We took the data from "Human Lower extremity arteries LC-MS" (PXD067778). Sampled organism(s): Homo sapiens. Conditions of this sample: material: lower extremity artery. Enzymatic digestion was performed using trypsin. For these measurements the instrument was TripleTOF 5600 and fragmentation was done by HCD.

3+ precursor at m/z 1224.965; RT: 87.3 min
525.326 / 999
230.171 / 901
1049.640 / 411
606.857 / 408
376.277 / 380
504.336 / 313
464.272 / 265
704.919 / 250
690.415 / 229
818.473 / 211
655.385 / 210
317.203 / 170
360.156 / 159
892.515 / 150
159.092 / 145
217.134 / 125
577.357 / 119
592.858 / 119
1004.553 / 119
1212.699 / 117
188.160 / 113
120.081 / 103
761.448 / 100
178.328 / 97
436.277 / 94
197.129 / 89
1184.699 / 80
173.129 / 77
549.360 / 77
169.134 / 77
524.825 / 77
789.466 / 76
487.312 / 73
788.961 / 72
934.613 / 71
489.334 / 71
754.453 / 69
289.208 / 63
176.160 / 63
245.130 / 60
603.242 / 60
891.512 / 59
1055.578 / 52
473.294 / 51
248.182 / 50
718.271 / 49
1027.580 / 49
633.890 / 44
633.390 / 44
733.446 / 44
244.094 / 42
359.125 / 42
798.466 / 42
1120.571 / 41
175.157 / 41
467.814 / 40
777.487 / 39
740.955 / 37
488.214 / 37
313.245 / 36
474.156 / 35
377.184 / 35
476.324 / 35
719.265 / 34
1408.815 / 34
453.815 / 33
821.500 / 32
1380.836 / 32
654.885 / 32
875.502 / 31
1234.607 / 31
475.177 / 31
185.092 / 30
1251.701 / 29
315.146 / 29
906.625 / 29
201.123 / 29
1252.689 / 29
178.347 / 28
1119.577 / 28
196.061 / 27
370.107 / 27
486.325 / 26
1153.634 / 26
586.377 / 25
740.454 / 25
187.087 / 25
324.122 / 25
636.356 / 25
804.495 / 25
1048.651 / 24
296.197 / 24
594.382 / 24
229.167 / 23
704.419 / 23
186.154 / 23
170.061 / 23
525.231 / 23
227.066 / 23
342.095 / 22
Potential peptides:
#1 [+229.1629]-SFIK[+229.1629]DYPVVSIEDPFDQDDWGAWQK[+229.1629] (confident)
Chemical formula: C163[13C]12H253N34[15N]3O49 | Intensity explained: 77% | Bond coverage: 17 of 24 | Order not fixed by the main ion series: S10-Q17
Fragment annotation:
F immonium	120.08
W immonium	159.09
PV-CO internal	169.13
SI-CO internal	173.13
PV internal	197.13
SI internal	201.12
PF-CO internal	217.13
intact tag	230.17
DQ internal	244.09
PF internal	245.13
a1	289.21
PVV internal	296.20
WQ internal	315.15
b1	317.20
DPF internal	360.16
y1	376.28
a2	436.28
b2	464.27
b4++	467.81
K[+229.1629]D internal	473.29
y2-H2O	486.33
y2-NH3	487.31
PFDQ internal	488.21
y2	504.34
b5++	525.33
a3	549.36
b3	577.36
IK[+229.1629]D internal	586.38
PFDQD internal	603.24
b6++	606.86
K[+229.1629]DY internal	636.36
b7++	655.39
y3	690.42
b8++	704.92
PFDQDD internal	718.27
FIK[+229.1629]D internal	733.45
b9++	754.45
y4	761.45
b10-H2O++	788.96
b10-H2O++ 13C	789.47
y5	818.47
a4	906.63
b4	934.61
y6	1004.55
b5	1049.64
y7	1119.58
b6	1212.70
y8	1234.61
a8	1380.84
b8	1408.82